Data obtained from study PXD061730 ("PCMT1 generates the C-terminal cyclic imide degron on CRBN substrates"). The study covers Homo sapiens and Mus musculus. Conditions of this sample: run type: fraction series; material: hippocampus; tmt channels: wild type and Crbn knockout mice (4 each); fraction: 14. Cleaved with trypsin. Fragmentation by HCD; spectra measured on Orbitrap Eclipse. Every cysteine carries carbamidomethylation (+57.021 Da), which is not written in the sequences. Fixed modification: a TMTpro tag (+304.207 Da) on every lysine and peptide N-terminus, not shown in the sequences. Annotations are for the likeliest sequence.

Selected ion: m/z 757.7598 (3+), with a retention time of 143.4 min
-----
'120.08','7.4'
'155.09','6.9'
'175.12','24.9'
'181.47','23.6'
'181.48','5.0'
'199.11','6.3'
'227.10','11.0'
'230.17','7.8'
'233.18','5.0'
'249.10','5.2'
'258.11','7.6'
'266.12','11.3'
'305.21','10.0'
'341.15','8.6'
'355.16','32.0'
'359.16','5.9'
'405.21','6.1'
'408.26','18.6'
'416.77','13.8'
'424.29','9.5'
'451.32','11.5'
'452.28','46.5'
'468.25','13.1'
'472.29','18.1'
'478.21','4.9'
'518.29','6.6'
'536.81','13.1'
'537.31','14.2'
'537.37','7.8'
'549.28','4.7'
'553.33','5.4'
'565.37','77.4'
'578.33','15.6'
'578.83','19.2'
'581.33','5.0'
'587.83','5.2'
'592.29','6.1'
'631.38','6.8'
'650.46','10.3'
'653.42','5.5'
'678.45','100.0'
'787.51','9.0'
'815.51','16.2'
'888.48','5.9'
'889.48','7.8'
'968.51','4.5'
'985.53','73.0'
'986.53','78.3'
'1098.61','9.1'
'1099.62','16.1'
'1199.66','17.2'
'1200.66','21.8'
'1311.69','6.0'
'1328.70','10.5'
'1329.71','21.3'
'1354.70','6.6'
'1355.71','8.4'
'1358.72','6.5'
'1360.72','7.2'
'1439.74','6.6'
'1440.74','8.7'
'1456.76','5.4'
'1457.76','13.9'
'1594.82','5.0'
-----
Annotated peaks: b(3) (678.45) | y(8) M+1 (986.53) | b(2) (565.37) | y(8) (985.53) | b(1) (452.28) | int PEQ (355.16) | y(1) (175.12) | y(10) M+1 (1200.66) | b(7)-H2O²⁺ M+1 (578.83) | b(4)²⁺ (408.26) | b(5)²⁺ (472.29) | y(10) (1199.66) | b(4) (815.51) | b(7)-H2O²⁺ (578.33) | b(6)²⁺ M+1 (537.31) | b(6)²⁺ (536.81) | int LPEQ (468.25) | int HQ (266.12) | int PE (227.10) | y(11) (1328.70) | a(3) (650.46) | tag ion (305.21) | a(1) (424.29) | y(9) (1098.61) | a(4) (787.51) | y(12)-NH3 M+1 (1440.74) | int QET-H2O (341.15) | a(2) (537.37) | int QE (258.11) | F immonium (120.08) | y(5) (631.38) | y(4) (518.29) | y(12)-NH3 (1439.74) | int PE-CO (199.11) | y(3) (405.21) | y(7) (888.48) | int QET (359.16) | y(12) (1456.76) | int PEQLL (581.33) | y(8)-NH3 (968.51)
Suggested sequence: FLLHQETLPEQLLTER [99%]
Formula: C97[13C]7H168N24[15N]2O30
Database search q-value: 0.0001
Species: Mus musculus
Stretches of unproven order: E10-Q11, T14-E15